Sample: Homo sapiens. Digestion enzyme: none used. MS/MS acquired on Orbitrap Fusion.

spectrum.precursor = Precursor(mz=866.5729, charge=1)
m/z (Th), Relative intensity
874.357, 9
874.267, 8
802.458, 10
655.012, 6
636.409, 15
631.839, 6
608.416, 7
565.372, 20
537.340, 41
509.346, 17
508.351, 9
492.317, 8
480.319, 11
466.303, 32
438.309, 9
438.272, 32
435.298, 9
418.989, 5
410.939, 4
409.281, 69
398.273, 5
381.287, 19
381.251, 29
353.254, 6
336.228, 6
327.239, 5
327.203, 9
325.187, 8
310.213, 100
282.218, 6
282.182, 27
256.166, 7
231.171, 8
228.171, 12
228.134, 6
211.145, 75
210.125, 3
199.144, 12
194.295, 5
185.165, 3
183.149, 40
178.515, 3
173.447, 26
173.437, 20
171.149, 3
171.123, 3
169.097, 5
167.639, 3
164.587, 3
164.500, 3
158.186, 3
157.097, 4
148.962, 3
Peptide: GVAPIVVVI
Conf.: 0.90
Modifications: none; Elemental formula: C42H75N9O10; Calculated mass: 865.5637 Da; Mass error: +2.2 ppm; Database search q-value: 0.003; Organism: Homo sapiens; Precursor neutral mass: 865.566 Da
Fragment ions: 231.171 y2+, 157.097 b2+, 228.134 b3+, 325.187 b4+, 438.272 b5+, 537.340 b6+, 636.409 b7+, 509.346 a6+, 608.416 a7+